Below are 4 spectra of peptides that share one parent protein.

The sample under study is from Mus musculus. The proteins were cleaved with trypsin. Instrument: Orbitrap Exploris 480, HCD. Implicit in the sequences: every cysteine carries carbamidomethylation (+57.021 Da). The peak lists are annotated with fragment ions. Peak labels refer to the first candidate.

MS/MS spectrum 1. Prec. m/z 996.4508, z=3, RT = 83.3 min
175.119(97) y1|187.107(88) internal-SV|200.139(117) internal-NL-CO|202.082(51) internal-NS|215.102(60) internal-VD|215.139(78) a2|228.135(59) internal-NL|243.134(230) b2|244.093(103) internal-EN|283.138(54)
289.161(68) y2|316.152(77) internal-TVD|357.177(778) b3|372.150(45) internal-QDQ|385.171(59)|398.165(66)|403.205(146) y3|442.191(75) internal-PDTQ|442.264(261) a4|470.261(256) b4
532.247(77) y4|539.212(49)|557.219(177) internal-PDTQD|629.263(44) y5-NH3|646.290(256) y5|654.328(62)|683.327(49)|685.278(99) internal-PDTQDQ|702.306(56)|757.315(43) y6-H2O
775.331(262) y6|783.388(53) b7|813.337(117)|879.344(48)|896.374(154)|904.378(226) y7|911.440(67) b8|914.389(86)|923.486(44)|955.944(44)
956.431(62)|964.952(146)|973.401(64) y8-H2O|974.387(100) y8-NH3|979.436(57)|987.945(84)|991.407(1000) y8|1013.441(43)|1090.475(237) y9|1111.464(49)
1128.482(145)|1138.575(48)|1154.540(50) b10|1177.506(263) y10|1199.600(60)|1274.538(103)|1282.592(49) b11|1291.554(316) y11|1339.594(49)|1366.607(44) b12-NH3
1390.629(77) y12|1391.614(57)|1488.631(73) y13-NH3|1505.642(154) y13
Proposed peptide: LENLPDTQDQQTVDVNSVSEENENNR
Confidence in the match: 99%

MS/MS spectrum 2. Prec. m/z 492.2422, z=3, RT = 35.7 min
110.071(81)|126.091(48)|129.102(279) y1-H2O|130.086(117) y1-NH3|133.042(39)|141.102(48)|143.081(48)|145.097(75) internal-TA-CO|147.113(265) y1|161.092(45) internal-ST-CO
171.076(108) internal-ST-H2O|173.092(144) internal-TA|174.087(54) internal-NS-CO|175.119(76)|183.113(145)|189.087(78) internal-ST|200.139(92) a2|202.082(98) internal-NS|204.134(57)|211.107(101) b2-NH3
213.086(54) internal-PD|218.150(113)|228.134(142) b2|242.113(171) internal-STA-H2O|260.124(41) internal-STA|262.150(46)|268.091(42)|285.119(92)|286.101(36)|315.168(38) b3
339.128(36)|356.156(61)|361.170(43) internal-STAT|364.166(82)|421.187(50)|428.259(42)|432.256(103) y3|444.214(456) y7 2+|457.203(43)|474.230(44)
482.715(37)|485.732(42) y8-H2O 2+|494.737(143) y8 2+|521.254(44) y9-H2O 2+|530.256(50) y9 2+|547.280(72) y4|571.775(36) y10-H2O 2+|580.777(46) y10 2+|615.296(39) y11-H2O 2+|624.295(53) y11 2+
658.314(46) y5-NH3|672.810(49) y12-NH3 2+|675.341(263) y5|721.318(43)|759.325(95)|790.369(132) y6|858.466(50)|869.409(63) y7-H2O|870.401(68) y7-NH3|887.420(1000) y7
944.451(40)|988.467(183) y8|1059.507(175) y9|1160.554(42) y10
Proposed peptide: INSTATPDQDREK
Confidence in the match: 99%

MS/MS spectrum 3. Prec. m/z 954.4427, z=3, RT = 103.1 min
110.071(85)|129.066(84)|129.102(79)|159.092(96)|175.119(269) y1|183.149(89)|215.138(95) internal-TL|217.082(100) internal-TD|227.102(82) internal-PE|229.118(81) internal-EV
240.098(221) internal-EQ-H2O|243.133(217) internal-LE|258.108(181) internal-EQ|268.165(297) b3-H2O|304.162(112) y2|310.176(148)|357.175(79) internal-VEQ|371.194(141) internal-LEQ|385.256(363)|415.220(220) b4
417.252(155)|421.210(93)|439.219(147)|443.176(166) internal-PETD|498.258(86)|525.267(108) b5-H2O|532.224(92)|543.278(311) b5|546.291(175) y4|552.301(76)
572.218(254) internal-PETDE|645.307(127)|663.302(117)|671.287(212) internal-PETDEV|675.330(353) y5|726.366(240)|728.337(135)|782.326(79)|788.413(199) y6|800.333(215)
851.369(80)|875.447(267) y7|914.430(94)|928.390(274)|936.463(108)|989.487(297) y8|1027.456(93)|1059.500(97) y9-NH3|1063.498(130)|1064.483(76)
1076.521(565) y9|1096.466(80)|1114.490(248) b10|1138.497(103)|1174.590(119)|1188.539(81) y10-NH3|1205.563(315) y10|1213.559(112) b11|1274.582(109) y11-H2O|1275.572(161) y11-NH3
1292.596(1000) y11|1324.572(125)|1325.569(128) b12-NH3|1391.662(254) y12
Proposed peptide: ATLEQPETDEVEQVSESNSIEELER
Confidence in the match: 99%

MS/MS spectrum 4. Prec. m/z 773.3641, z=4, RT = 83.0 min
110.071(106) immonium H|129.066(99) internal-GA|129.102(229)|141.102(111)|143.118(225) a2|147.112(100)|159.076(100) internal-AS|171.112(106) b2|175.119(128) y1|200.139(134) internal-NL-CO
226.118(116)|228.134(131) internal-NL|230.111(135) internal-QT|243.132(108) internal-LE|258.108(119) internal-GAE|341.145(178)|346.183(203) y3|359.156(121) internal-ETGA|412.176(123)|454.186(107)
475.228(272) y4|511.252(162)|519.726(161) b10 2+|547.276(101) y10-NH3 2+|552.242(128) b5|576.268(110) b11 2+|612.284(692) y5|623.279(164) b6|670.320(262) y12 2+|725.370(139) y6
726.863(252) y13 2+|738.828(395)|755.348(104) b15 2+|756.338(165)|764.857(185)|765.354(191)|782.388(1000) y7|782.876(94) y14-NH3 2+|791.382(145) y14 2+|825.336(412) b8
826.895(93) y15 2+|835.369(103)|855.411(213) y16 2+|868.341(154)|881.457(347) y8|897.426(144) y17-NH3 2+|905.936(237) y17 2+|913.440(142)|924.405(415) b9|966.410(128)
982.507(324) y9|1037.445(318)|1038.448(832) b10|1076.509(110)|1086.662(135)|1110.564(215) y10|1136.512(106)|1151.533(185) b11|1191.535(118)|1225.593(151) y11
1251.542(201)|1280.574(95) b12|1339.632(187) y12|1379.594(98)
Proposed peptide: AVDEHASDVNLETGAELNDQTVGIHENGR
Confidence in the match: 99%
Probable co-eluting peptide: APQDVAMEDLEDKS, 2+, precursor 774.35. Ions: b5 511.252, y7 835.369, y8 966.410, y9 1037.445, y10 1136.512, y11 1251.542, y12 1379.594

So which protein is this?
STE20-like serine/threonine-protein kinase (Slk, O54988).

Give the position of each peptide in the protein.
AVDEHASDVNLETGAELNDQTVGIHENGR (393-421), LENLPDTQDQQTVDVNSVSEENENNR (428-453), ATLEQPETDEVEQVSESNSIEELER (629-653), INSTATPDQDREK (1090-1102).

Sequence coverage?
93 of 1233 residues; coverage 8%.